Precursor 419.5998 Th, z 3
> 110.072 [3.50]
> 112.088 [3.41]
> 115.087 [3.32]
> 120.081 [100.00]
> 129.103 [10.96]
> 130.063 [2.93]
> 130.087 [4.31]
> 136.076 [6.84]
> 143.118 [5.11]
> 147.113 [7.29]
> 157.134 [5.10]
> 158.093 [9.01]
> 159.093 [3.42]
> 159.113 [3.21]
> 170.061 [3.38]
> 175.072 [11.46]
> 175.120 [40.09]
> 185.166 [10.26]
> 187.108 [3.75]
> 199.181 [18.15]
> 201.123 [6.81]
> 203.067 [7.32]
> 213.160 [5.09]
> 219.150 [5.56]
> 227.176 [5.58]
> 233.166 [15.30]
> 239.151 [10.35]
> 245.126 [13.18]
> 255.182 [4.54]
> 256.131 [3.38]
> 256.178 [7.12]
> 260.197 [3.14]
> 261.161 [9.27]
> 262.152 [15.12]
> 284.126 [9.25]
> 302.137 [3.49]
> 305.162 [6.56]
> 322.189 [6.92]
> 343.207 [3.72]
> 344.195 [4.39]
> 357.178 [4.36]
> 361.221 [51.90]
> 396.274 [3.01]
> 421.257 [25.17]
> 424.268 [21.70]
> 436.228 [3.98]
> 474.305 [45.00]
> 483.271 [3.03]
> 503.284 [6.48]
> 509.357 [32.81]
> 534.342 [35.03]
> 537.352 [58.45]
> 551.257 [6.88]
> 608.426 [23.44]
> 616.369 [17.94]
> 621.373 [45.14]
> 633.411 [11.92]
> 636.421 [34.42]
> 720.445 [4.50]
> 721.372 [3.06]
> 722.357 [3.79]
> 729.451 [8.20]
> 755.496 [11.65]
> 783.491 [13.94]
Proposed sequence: VRPALVFLVSR (confidence 0.99)
PTMs: none
Calculated mass: 1255.7765 Da
Error: +0.9 ppm
Backbone bonds with an ion: 8 of 10
Annotated peaks:
112.088	R-17 immonium
120.081	F immonium
158.093	y1-17
159.113	internal VS-28
175.120	y1
185.166	internal LV-28
187.108	internal VS
213.160	internal LV
233.166	internal FL-28
239.151	b2-17
245.126	y2-17
256.178	b2
261.161	internal FL
262.152	y2
343.207	y3-18
344.195	y3-17
361.221	y3
396.274	a4
424.268	b4
474.305	y4
509.357	a5
537.352	b5
608.426	a6
621.373	y5
636.421	b6
720.445	y6
755.496	a7
783.491	b7

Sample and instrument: The peptides come from proteins digested with trypsin. The peptide ions were fragmented by HCD.